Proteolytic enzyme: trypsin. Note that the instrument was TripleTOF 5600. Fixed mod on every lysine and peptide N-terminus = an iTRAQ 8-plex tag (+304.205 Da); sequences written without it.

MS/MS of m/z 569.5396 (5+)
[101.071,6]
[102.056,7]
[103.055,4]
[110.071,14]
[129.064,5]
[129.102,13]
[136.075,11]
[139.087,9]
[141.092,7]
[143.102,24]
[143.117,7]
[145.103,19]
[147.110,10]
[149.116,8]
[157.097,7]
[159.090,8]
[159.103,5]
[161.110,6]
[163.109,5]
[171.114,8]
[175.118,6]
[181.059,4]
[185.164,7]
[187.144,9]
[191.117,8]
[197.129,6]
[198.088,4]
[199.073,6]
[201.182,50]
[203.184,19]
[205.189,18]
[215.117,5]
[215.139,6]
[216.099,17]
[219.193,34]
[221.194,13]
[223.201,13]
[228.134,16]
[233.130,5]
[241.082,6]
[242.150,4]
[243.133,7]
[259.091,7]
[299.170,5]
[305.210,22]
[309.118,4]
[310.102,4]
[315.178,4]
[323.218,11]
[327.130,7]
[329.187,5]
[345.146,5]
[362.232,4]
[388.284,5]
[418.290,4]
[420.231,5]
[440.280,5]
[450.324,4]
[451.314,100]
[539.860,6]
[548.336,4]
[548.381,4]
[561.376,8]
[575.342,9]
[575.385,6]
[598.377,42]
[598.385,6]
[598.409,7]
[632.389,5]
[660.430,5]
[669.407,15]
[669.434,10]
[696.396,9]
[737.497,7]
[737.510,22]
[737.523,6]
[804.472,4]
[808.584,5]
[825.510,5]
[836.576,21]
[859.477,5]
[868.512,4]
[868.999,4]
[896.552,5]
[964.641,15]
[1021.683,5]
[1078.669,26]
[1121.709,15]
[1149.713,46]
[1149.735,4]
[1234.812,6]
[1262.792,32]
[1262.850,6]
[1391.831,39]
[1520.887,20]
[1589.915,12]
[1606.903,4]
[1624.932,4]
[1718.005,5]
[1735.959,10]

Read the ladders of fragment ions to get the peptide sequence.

The precursor appears at m/z 569.5396 with charge 5+; its neutral mass is 2842.662 Da.

y series read C-terminus first; origin at water plus a proton (19.018):
y1 451.314: +432.296 = K(+304.21)
y2 598.385: +147.071 = F
y3 669.434: +71.049 = A
y5 825.510: +156.076 = a gap that may be G + V (this step gives no order)
y6 896.552: +71.042 = A
The whole peptide (MH+) lies 1947.12 above the last y ion, matching unidentified residues

b series, read from the N-terminus, beginning at a proton (1.007):
b1 737.510: +736.503 = K(+304.21) with the terminal +304.21
b2 836.576: +99.066 = V
b3 964.641: +128.065 = Q
b? 1078.669: +114.028 = possibly N, or G + G
b? 1149.713: +71.044 = A
b? 1262.792: +113.079 = L/I
b? 1391.831: +129.039 = E
b? 1520.887: +129.056 = E
b? 1735.959: +215.072 = a gap that may be N + T, or Q + S (this step gives no order)

From b 1735.959, y 896.552 and the neutral mass: 212.17 = a gap that may be L/I + V (this step gives no order)

So far the sequence reads KVQ{114.028}ALEE{215.072}{212.17}A{156.076}AFK, with masses in place of the unread parts. Each L may be isoleucine.

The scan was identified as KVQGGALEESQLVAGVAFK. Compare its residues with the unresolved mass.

GG weighs 114.043, for the gap of 114.028.
SQ weighs 215.091, for the gap of 215.072.
LV weighs 212.152, for the gap of 212.17.
GV weighs 156.090, for the gap of 156.076.
Peptide mass: 2842.668 Da (calculated).

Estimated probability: 99%
Identified fragments: immonium Q 101.071, immonium E 102.056, internal VAG 228.134, internal GAL 242.150, internal GGAL 299.170, intact tag 305.210, y1 451.314, y2 598.385, y3 669.434, b1 737.510, b10^2 804.472, a2 808.584, y5 825.510, b2 836.576, b11-H2O^2 859.477, y6 896.552, b3 964.641, b5 1078.669, b6 1149.713, b7 1262.792, b8 1391.831, b9 1520.887, b10-H2O 1589.915, b11 1735.959